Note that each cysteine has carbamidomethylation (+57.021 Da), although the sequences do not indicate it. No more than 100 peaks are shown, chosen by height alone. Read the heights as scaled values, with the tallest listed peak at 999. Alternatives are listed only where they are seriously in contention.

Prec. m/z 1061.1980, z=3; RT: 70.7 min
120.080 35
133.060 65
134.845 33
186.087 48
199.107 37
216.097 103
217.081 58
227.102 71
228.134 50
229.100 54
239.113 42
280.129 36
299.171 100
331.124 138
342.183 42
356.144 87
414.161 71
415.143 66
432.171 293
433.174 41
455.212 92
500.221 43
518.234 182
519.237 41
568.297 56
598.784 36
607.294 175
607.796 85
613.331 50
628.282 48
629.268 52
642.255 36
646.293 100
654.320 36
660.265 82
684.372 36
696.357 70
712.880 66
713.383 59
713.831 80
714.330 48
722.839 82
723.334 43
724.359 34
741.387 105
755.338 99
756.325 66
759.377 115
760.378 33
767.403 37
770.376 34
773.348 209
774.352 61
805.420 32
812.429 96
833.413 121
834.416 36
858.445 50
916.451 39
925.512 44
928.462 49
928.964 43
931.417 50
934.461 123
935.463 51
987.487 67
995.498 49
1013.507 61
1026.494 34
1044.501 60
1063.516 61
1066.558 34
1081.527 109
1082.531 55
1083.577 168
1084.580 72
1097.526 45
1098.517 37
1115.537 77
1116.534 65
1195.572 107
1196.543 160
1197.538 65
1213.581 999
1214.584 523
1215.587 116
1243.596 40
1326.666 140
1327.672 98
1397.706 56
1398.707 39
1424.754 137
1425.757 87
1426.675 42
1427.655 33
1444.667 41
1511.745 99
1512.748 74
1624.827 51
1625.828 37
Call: TNDTPMIGTLAGANSLLNALPEEVIQHTFN (confident)
Modifications: none
Monoisotopic mass: 3180.5761 Da
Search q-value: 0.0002
Source protein: Glycinin G1 (GY1, P04776)
Protein positions: 436-465
Observed mass: 3180.572 Da
Cleavage: one end was not made by the enzyme
Residues the ladder does not order: T1-N2, P5-M6, G8-T9, G12-A13, N14-S15, P21-E22, H27-T28
What each peak is:
  120.080 F immonium
  133.060 y1
  186.087 internal AN
  199.107 internal TP
  216.097 b2
  217.081 internal DT
  227.102 internal PE
  228.134 internal LN
  229.100 internal PM
  239.113 internal HT
  280.129 y2
  299.171 internal LNA
  331.124 b3
  342.183 internal PMI
  356.144 internal PEE
  414.161 b4-H2O
  415.143 b4-NH3
  432.171 b4
  433.174 b4 isotope
  455.212 internal PEEV
  500.221 y4-H2O
  518.234 y4
  519.237 y4 isotope
  568.297 internal PEEVI
  598.784 y10-NH3++
  607.294 y10++
  607.796 y10++ isotope
  628.282 y5-H2O
  629.268 y5-NH3
  642.255 b6-H2O
  646.293 y5
  660.265 b6
  696.357 internal PEEVIQ
  755.338 b7-H2O
  756.325 b7-NH3
  759.377 y6
  760.378 y6 isotope
  773.348 b7
  774.352 b7 isotope
  858.445 y7
  931.417 b9
  987.487 y8
  1026.494 b10-H2O
  1044.501 b10
  1097.526 b11-H2O
  1115.537 b11
  1116.534 b11 isotope
  1195.572 y10-H2O
  1213.581 y10
  1214.584 y10 isotope
  1215.587 y10 2nd isotope
  1243.596 b13
  1326.666 y11
  1327.672 y11 isotope
  1397.706 y12
  1398.707 y12 isotope
  1427.655 b15-NH3
  1444.667 b15
  1511.745 y13
  1512.748 y13 isotope
  1624.827 y14
  1625.828 y14 isotope

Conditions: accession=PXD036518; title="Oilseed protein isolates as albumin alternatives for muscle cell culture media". The study tests bulk oilseed protein isolates from rapeseed, cottonseed and soybean as cheap replacements for recombinant albumin in serum-free media for bovine muscle stem cells. The isolates were characterized by shotgun proteomics to relate their protein composition to their function in culture. Conditions of this sample: organism: Glycine max; material: soybean protein isolate; extract: alkaline extraction, acid precipitation, soluble at pH 7.2, ultrafiltration 3 kDa. The peptides come from proteins digested with trypsin. MS instrument: Orbitrap Exploris 480 | fragmentation: HCD.